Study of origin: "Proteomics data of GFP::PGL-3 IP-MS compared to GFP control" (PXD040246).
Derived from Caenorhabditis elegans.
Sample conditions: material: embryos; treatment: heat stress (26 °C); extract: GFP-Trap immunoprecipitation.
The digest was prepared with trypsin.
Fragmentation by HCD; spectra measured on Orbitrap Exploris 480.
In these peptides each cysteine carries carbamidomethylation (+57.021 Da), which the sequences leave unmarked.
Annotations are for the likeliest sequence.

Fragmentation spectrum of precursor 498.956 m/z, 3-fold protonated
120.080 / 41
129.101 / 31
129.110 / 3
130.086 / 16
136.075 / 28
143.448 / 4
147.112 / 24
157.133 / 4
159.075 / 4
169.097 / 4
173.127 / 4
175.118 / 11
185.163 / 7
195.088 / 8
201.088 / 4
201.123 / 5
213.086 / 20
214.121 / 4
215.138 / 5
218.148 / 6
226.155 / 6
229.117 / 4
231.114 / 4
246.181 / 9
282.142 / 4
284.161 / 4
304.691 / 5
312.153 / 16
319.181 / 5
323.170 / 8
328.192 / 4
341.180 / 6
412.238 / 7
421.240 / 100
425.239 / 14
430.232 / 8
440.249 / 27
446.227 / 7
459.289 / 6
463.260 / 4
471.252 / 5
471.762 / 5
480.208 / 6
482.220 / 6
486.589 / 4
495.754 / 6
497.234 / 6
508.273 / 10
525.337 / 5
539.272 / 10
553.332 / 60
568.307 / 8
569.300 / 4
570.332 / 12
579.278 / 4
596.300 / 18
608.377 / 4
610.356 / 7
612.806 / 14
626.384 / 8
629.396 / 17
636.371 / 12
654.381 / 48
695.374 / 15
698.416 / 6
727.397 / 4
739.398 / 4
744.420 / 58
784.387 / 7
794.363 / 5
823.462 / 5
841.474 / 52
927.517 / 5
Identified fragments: 129.101: y1-H2O; 130.086: y1-NH3; 147.112: y1; 173.127: y3++; 213.086: internal PD; 215.138: internal LT; 226.155: b2; 246.181: y2; 312.153: internal PDV; 319.181: b6-NH3++; 323.170: b3-H2O; 341.180: b3; 421.240: y8++; 425.239: internal PDVL; 440.249: b4; 459.289: y4; 471.762: y9++; 497.234: internal PN[Deamidated]GLN; 525.337: a5; 553.332: b5; 596.300: internal PN[Deamidated]GLNV; 626.384: a6; 629.396: y6; 636.371: b6-H2O; 654.381: b6; 727.397: y7-NH3; 744.420: y7; 841.474: y8
Assignment: KPDVLTPN[Deamidated]GLNVVK
Match confidence: confident
Modified residues: deamidation on N8
Share of listed intensity explained: 64%
Bonds covered: 11 of 13
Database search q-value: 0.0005
Protein's organism: Caenorhabditis elegans
Neutral mass: 1493.846 Da
Order taken from the database: K1-P2, G9-L10